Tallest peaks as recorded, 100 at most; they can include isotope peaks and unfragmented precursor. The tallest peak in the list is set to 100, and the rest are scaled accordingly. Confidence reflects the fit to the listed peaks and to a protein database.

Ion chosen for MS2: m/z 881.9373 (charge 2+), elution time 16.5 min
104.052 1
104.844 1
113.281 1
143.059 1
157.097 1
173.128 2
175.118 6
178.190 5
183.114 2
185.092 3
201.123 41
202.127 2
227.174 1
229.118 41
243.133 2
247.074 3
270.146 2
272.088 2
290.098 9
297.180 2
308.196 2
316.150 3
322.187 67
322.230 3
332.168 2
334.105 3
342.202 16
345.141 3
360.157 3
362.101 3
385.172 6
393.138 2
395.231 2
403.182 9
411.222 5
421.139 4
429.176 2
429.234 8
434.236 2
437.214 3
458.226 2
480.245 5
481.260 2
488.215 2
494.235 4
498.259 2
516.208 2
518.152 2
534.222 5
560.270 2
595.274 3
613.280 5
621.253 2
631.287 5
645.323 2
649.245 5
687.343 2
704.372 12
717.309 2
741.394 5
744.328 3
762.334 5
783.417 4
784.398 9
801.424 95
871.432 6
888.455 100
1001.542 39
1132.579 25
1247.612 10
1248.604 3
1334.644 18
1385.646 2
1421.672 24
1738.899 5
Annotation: y8 888.455; y7 801.424; y2 322.187; a2 201.123; b2 229.118; y9 1001.542; y10 1132.579; y13 1421.672; y12 1334.644; b3 342.202; y6 704.372; y11 1247.612; LSSD internal 403.182; y7-NH3 784.398; SSD internal 290.098; b4 429.234; y8-NH3 871.432; y1 175.118; PPLGD internal 480.245; b6 631.287; b6-H2O 613.280; b7 762.334; b4-H2O 411.222; SSDM internal 421.139; y7-H2O 783.417; y4 494.235; DMI internal 360.157; DM internal 247.074; SDM internal 334.105; b7-H2O 744.328; y3 437.214; SP internal 185.092; y6-NH3 687.343; PPL internal 308.196; SSD-H2O internal 272.088; b5-H2O 498.259; a2 isotope 202.127; ISPP internal 395.231; SP-CO internal 157.097; LL internal 227.174; imm(M) 104.052
Peptide: DLLSSDMISPPLGDFR
Probability correct: 0.99
Modifications: none
Elemental formula: C77H123N19O26S
Precursor error: -0.4 ppm
Explained intensity: 87%
Bond coverage: 13 of 15

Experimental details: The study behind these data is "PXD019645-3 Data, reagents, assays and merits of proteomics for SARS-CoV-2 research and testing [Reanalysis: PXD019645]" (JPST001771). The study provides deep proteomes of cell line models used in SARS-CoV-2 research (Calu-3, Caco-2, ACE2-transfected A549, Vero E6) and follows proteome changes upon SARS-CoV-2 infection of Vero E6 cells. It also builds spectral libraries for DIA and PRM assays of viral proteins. Sample conditions: material: cells. The protein sample was treated with trypsin for digestion. MS instrument: Orbitrap Fusion Lumos.